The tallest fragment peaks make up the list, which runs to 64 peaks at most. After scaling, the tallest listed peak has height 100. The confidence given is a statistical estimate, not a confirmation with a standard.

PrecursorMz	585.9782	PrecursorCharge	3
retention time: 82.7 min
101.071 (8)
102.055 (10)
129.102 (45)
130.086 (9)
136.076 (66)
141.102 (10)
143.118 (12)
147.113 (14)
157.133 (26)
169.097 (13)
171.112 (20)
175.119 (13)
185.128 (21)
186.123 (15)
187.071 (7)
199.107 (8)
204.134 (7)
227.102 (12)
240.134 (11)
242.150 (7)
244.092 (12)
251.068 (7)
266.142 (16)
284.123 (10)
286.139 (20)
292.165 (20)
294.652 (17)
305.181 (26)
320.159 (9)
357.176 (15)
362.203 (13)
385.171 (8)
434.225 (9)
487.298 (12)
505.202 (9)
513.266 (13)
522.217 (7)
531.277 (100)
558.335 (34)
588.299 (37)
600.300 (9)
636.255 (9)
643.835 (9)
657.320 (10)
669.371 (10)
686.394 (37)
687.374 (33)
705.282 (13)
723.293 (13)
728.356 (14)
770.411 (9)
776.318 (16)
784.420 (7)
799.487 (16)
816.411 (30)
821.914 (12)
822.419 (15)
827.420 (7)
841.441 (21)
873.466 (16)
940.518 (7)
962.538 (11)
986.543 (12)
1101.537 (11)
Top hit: IGDAIK[+57.0215]DAVEGVPEGTK
Probability: 75%
Other possibilities: IGDAIKD[+57.0215]AVEGVPEGTK (confidence 10%)
Peak identities (best match):
| m/z | ion |
|---|---|
| 531.277 | y_5 |
| 129.102 | y_1-H2O |
| 687.374 | y_7 |
| 816.411 | y_8 |
| 305.181 | y_3 |
| 841.441 | b_8 |
| 286.139 | b_3 |
| 171.112 | b_2 |
| 266.142 | y_5++ |
| 357.176 | b_4 |
| 822.419 | y_16++ 13C |
| 147.113 | y_1 |
| 513.266 | y_5-H2O |
| 821.914 | y_16++ |
| 244.092 | int GDA |
| 143.118 | a_2 |
| 1101.537 | y_11 |
| 284.123 | int PEG |
| 102.055 | imm(E) |
| 643.835 | y_12++ |
| 434.225 | y_4 |
| 130.086 | y_1-NH3 |
| 770.411 | b_7 |
| 385.171 | int PEGT |
| 940.518 | b_9 |

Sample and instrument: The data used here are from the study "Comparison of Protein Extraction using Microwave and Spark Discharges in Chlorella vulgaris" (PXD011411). Species of origin: Chlorella vulgaris. Sample conditions: material: whole cells; treatment: spark discharge; extract: pellet; time: directly processed. The protease here was trypsin. Instrument used: Q Exactive. Fragmentation used: HCD.